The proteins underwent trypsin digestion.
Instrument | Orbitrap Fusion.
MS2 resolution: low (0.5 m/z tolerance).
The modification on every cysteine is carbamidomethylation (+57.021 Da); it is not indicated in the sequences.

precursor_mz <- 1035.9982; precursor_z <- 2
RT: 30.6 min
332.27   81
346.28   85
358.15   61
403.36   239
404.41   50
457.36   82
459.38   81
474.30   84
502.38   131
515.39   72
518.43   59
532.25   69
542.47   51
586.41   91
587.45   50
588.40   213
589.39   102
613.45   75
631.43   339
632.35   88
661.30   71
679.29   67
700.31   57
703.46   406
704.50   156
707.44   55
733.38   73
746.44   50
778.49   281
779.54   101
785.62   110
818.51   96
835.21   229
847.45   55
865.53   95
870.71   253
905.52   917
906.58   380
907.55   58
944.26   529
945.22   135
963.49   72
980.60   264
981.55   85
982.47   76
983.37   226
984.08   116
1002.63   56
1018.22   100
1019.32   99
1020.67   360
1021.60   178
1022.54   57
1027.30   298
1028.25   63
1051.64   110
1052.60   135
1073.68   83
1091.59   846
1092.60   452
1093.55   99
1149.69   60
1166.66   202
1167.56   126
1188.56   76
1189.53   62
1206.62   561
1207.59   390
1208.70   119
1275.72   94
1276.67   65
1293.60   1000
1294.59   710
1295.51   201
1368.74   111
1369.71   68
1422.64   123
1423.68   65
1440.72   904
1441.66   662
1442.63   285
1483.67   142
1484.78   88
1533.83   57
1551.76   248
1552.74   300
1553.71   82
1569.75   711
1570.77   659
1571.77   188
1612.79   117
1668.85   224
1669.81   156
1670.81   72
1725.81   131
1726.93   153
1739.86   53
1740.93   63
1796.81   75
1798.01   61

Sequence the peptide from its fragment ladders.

The precursor at m/z 1035.9982 with charge 2+ has a neutral mass of 2069.982 Da.

y fragments, read from the C-terminus, starting with one water and one proton (19.018):
y? 346.28: +327.26 = a gap, left open
y? 459.38: +113.10 = L/I
y? 588.40: +129.02 = E
y? 703.46: +115.06 = D
y? 818.51: +115.05 = D
y? 905.52: +87.01 = S
y? 1020.67: +115.15 = D
y? 1091.59: +70.92 = A
y? 1206.62: +115.03 = D
y? 1293.60: +86.98 = S
y? 1440.72: +147.12 = F
y? 1569.75: +129.03 = E
y? 1668.85: +99.10 = V
y? 1739.86: +71.01 = A
Whole peptide (MH+) minus the last y ion: 331.13 = a gap, left open

b series from the N-terminal end, starting value H+ (1.007):
b? 332.27: +331.26 = a gap, left open
b? 403.36: +71.09 = A
b? 502.38: +99.02 = V
b? 631.43: +129.05 = E
b? 778.49: +147.06 = F
b? 865.53: +87.04 = S
b? 980.60: +115.07 = D
b? 1051.64: +71.04 = A
b? 1166.66: +115.02 = D
b? 1368.74: +202.08 = a gap that fits A + M, or D + S, or T + T (order open)
b? 1483.67: +114.93 = D
b? 1612.79: +129.12 = E
b? 1725.81: +113.02 = L/I
b? 1796.81: +71.00 = A
Taking water and the last b ion from MH+ leaves 256.17 = possibly K/Q + K/Q

What the steps support is (331.26 Da)AVEFSDADSDDELA(256.17 Da); they leave the rest open. Any L could be I.

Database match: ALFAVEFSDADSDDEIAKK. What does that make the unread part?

Gap 331.26 -> ALF (331.190)
Gap 256.17 -> KK (256.190)
Peptide mass: 2069.979 Da (calculated).

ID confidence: secure
Peak identities:
- b3, 332.27
- y3, 346.28
- b4, 403.36
- b4 iso1, 404.41
- y4, 459.38
- a5, 474.30
- b5, 502.38
- y5, 588.40
- y5 iso1, 589.39
- b6-H2O, 613.45
- b6, 631.43
- b6 iso1, 632.35
- y6, 703.46
- y6 iso1, 704.50
- b7, 778.49
- b7 iso1, 779.54
- y14++, 785.62
- y7, 818.51
- y15++, 835.21
- b8-H2O, 847.45
- b8, 865.53
- y16++, 870.71
- y8, 905.52
- y8 iso1, 906.58
- y17++, 944.26
- b9, 980.60
- b9 iso1, 981.55
- y9-H2O, 1002.63
- y9, 1020.67
- y9 iso1, 1021.60
- p-H2O++, 1027.30
- b10, 1051.64
- y10, 1091.59
- y10 iso1, 1092.60
- b11, 1166.66
- b11 iso1, 1167.56
- y11-H2O, 1188.56
- y11, 1206.62
- y11 iso1, 1207.59
- y12-H2O, 1275.72
- y12, 1293.60
- y12 iso1, 1294.59
- b13, 1368.74
- b13 iso1, 1369.71
- y13, 1440.72
- y13 iso1, 1441.66
- b14, 1483.67
- b14 iso1, 1484.78
- y14-H2O, 1551.76
- y14-NH3, 1552.74
- y14-NH3 iso1, 1553.71
- y14, 1569.75
- y14 iso1, 1570.77
- b15, 1612.79
- y15, 1668.85
- y15 iso1, 1669.81
- b16, 1725.81
- b16 iso1, 1726.93
- y16, 1739.86
- y16 iso1, 1740.93
- b17, 1796.81
- b17 iso1, 1798.01